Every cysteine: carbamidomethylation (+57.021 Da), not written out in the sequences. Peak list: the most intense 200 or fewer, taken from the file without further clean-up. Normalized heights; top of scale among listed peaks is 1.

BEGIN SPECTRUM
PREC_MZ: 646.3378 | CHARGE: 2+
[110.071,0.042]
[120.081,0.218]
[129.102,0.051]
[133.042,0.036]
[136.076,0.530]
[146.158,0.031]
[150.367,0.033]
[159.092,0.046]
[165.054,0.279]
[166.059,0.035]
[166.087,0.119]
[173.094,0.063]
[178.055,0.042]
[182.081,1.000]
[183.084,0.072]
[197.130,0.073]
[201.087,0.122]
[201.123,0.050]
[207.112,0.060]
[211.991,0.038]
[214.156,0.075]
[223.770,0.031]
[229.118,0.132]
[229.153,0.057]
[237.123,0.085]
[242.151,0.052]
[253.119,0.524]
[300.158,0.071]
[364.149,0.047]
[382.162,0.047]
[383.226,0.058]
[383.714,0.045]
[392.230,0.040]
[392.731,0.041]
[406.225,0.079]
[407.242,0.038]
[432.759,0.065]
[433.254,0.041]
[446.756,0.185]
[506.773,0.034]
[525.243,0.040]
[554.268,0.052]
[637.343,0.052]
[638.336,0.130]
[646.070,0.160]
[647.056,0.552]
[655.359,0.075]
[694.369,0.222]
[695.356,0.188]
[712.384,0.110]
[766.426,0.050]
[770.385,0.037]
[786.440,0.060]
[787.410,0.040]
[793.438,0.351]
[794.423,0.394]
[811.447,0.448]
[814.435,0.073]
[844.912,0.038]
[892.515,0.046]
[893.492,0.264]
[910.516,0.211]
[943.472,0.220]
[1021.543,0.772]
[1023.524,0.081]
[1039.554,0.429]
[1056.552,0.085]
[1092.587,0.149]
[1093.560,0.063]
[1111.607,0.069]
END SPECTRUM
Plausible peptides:
#1 QLYHLGVVEAY [0.99]
Mass error: +0.2 ppm | Protein: ATP-dependent RNA helicase A (DHX9, Q08211) | Organism: Homo sapiens | Cleavage: one end was not made by the enzyme | Residues the ladder does not order: Q1-L2, Y3-L5
Peak assignments: 182.081: y1, 253.119: y2, 382.162: y3, 242.151: b2, 655.359: b5, 712.384: b6, 811.447: b7, 406.225: b7^2, 910.516: b8, 1039.554: b9, 364.149: y3-H2O, 525.243: b4-NH3, 638.336: b5-NH3, 694.369: b6-H2O, 695.356: b6-NH3, 793.438: b7-H2O, 794.423: b7-NH3, 892.515: b8-H2O, 893.492: b8-NH3, 446.756: b8-H2O^2, 1021.543: b9-H2O, 1092.587: b10-H2O, 1093.560: b10-NH3, 214.156: a2, 173.094: internal EA-CO, 201.087: internal EA, 201.123: internal VE-CO, 229.118: internal VE, 300.158: internal VEA, 407.242: internal HLGV, 110.071: H immonium, 136.076: Y immonium, 183.084: y1 M+1

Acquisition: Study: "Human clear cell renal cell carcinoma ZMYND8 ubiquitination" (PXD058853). The sample was obtained from Homo sapiens. Recorded for this sample: strain: HEK293T; material: cell lysate immunoprecipitate; genotype: overexpression of tagged ZMYND8, ubiquitin and SPOP. The digesting enzyme was trypsin. Acquisition was done on LTQ Orbitrap Elite. These are deconvoluted peaks, so an ion of higher charge, the precursor included, can appear at its 1+ m/z.